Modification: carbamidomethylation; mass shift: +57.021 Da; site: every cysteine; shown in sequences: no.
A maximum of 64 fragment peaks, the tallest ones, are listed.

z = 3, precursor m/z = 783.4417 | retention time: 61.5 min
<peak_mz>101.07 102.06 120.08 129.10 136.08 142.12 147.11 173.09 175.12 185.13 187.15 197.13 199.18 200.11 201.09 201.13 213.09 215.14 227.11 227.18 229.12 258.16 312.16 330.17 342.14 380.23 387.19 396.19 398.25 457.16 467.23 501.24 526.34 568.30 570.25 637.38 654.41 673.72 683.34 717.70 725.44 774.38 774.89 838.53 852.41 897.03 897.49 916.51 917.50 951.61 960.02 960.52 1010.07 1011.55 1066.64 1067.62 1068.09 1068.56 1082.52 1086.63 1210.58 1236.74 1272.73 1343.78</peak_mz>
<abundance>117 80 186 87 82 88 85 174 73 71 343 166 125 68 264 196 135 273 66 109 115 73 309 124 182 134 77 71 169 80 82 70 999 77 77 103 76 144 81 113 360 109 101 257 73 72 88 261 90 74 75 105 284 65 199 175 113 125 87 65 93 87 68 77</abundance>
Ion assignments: 147.11 is y1, 526.34 is y5, 654.41 is y6, 725.44 is y7, 838.53 is y8, 951.61 is y9, 1066.64 is y10, 1236.74 is y12, 897.03 is y17^2, 1010.07 is y19^2, 673.72 is y19^3, 215.14 is b2, 330.17 is b3, 129.10 is y1-H2O, 637.38 is y6-NH3, 197.13 is b2-H2O, 312.16 is b3-H2O, 187.15 is a2, 185.13 is int(IA), 199.18 is int(LL-CO), 200.11 is int(AQ), 201.13 is int(DL-CO), 213.09 is int(DP), 227.11 is int(PE), 227.18 is int(LL), 229.12 is int(DL), 342.14 is int(DPE), 380.23 is int(PPGK), 387.19 is int(TGID), 457.16 is int(DPED), 568.30 is int(PEDLL), 101.07 is imm Q, 102.06 is imm E
Peptide call: LTDPEDLLNTGIDIIAQPPGKK 0.99
Elemental formula: C104H174N26O35; Monoisotopic mass: 2347.2635 Da; Precursor error: +16.9 ppm; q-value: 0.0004; Neutral mass: 2347.303 Da; Residues the ladder does not order: L1-T2, P4-E5, D6-T10, G11-I12, P18-K21

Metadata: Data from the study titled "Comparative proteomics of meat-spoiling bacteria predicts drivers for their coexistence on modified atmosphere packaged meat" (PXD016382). The sample: material: bacterial cells; medium: meat simulation medium; time: exponential growth phase. Protease used: trypsin. The fragmentation method was HCD, and the measurements were made on Q Exactive HF-X.